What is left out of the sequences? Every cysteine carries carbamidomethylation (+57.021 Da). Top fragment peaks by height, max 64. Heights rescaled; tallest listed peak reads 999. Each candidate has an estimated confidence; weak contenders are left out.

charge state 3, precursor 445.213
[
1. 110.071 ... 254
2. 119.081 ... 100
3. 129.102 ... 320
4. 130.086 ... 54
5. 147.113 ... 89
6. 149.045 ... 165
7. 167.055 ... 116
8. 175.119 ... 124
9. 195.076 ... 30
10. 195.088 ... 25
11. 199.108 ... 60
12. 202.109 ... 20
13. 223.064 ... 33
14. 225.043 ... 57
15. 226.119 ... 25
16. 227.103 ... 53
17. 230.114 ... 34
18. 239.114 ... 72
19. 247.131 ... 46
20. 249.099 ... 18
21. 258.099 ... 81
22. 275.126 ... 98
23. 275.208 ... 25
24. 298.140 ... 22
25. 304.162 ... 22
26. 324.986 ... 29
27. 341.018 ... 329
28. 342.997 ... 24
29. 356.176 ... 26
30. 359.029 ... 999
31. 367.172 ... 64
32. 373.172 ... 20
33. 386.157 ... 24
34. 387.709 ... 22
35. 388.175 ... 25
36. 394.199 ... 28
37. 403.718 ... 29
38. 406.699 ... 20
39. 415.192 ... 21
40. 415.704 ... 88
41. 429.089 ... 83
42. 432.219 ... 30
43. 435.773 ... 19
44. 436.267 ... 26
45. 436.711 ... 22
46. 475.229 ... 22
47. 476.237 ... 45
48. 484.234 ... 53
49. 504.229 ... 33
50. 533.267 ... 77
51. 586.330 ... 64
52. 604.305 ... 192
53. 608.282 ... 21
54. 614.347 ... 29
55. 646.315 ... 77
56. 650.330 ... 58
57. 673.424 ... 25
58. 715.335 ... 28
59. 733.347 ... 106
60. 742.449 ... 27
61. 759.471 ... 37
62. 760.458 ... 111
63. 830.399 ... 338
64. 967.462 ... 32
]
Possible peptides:
1) TQHHPEATQER, high, 99%
PTMs: none
Matched intensity: 31%
Bond coverage: 9 of 10
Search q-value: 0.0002
Specificity: one end was not made by the enzyme
Residues the ladder does not order: T1-Q2
Peak identities: 110.071 = H immonium; 175.119 = y1+; 230.114 = b2+; 298.140 = int. PEA; 304.162 = y2+; 367.172 = b3+; 406.699 = y7-H2O++; 415.192 = y3-NH3+; 415.704 = y7++; 432.219 = y3+; 475.229 = y8-H2O++; 476.237 = a4+; 484.234 = y8++; 504.229 = b4+; 533.267 = y4+; 604.305 = y5+; 608.282 = y10-NH3++; 715.335 = y6-H2O+; 733.347 = y6+; 830.399 = y7+; 967.462 = y8+

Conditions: Protease for the digest: trypsin. Spectra were recorded on Orbitrap Exploris 480 using HCD fragmentation.